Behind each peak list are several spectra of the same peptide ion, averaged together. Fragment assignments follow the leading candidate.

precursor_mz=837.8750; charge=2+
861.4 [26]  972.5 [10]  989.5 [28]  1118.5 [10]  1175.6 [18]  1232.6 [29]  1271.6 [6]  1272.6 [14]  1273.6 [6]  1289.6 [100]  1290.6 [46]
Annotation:
  861.4 y8
  989.5 y9 +Q
  1118.5 y10 +E
  1175.6 y11 +G
  1232.6 y12 +G
  1289.6 y13 +G
  1272.6 b13
  972.5 y9-NH3
  1271.6 y13-H2O
  1273.6 b13 iso1
  1290.6 y13 iso1
Potential peptides:
1) NASIGGGEQENTNNGGR: 0.90
PTMs: none
Formula: C63H103N25O29
Calculated monoisotopic mass: 1673.7354 Da
Matched intensity: 100%
Bond coverage: 7 of 16
Order not fixed by the main ion series: N1-I4, E10-N13, N14-R17

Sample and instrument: The sample was obtained from Zea mays. Fragmentation | HCD. MS2 resolution: low (0.5 m/z tolerance).